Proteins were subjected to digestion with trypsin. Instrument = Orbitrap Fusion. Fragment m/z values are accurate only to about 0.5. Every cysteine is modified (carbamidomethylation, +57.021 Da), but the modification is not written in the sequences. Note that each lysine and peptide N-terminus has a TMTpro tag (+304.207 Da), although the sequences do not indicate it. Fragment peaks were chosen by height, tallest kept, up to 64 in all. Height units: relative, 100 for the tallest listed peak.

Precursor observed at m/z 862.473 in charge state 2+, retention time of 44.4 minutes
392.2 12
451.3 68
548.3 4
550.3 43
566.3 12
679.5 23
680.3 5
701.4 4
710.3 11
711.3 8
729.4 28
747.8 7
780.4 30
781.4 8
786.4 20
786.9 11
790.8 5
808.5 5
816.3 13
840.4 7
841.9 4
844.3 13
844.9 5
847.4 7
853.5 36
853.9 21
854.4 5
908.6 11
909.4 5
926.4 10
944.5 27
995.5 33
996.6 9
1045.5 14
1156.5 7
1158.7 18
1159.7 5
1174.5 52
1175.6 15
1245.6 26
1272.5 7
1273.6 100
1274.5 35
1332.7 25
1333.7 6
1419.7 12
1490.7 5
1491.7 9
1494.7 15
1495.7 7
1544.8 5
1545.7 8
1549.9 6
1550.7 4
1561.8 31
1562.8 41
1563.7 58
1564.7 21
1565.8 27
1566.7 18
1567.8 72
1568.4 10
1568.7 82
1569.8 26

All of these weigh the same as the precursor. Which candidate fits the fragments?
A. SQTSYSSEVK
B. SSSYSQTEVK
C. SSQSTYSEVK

Candidate B. Count the b and y ions that match: 9 for A, 17 for B and 9 for C.

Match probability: 0.99
Fragment ions: [(1273.6, "b9"), (451.3, "y1 or a2"), (1174.5, "b8"), (550.3, "y2"), (853.5, "precursor-H2O^2+"), (1274.5, "b9 13C"), (995.5, "y6"), (780.4, "y4"), (729.4, "b4"), (944.5, "b6"), (1245.6, "y8"), (1332.7, "y9"), (679.5, "y3"), (1158.7, "y7"), (1175.6, "b8 13C"), (1045.5, "b7"), (816.3, "b5"), (566.3, "b3"), (392.2, "b1"), (908.6, "y5"), (926.4, "b6-H2O"), (996.6, "y6 13C"), (781.4, "y4 13C"), (1156.5, "b8-H2O"), (1333.7, "y9 13C"), (1159.7, "y7 13C"), (680.3, "y3 13C"), (909.4, "y5 13C"), (701.4, "a4"), (548.3, "b3-H2O")]